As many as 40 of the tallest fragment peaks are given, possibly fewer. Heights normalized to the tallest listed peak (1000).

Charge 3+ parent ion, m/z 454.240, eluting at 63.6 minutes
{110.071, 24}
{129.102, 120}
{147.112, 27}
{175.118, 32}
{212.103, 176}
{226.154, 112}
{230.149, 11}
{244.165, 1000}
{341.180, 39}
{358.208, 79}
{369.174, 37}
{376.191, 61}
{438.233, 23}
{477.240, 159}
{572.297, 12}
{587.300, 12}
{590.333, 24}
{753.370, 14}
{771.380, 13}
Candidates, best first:
  TKLDEPSITSNR 75%
  TKIDEPSITSNR 25%
I/L variants: identical fragment masses.
Precursor neutral mass: 1359.698 Da
Interpreted peaks (top candidate): 175.12 -> y1, 376.19 -> y3, 477.24 -> y4, 230.15 -> b2, 587.30 -> b5, 771.38 -> b7, 753.37 -> b7-H2O

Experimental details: Organism: Pseudomonas putida KT2440. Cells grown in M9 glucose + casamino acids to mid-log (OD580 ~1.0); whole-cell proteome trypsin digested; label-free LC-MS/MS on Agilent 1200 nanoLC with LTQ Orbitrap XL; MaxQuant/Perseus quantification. The sample: strain: PaW85 (KT2440 isogenic); material: whole cells; genotype: truA deletion; medium: M9 glucose + casamino acids; time: mid-log phase. Enzyme used for proteolysis: trypsin. Source instrument: LTQ Orbitrap XL.